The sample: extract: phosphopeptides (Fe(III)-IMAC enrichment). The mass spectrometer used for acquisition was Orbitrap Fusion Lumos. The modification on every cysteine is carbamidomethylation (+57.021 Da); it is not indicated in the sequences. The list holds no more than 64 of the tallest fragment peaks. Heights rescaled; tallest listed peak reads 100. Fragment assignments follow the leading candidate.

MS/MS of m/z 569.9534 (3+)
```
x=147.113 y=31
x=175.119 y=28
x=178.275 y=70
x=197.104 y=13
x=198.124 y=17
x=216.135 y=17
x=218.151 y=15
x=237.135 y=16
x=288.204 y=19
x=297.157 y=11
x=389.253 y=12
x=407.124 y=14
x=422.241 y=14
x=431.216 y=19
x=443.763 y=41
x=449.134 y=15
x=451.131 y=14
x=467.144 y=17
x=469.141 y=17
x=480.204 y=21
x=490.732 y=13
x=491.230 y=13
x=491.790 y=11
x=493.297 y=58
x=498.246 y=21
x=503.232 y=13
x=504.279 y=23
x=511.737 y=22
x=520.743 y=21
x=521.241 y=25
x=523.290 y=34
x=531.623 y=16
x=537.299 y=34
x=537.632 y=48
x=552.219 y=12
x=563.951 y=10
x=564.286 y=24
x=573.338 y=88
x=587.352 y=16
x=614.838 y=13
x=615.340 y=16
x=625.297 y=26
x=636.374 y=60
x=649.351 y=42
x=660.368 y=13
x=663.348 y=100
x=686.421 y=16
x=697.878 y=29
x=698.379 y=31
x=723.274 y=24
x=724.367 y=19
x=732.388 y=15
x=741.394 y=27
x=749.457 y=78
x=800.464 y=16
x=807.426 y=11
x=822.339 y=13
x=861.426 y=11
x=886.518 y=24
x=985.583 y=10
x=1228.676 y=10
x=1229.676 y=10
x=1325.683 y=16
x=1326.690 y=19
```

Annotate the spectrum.
  147.113 y1
  218.151 y2
  422.241 y4
  523.290 y5
  636.374 y6
  749.457 y7
  886.518 y8
  443.763 y8 2+
  985.583 y9
  493.297 y9 2+
  1228.676 y12
  614.838 y12 2+
  498.246 y14 3+
  216.135 b2
  723.274 b7
  822.339 b8
  649.351 y13-H3PO4 2+
  697.878 y14-H3PO4 2+
  741.394 y15-H3PO4 2+
  198.124 b2-H2O
  625.297 b7-H3PO4
  724.367 b8-H3PO4
  861.426 b9-H3PO4
  431.216 b9-H3PO4 2+
  732.388 b15-H3PO4 2+
  537.299 precursor-H3PO4 3+
  563.951 precursor-H2O 3+
  564.286 precursor-NH3 3+
  237.135 VH internal
  537.632 precursor-H3PO4 3+ iso1
  615.340 y12 2+ iso1
  698.379 y14-H3PO4 2+ iso1
  1229.676 y12 iso1

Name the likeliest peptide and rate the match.
KSPS(ph)AGDVHILTGFAK
Certainty: fairly high, 85%
Other possibilities: KS(ph)PSAGDVHILTGFAK - very low, 10%
Same sequence; the site is what is uncertain.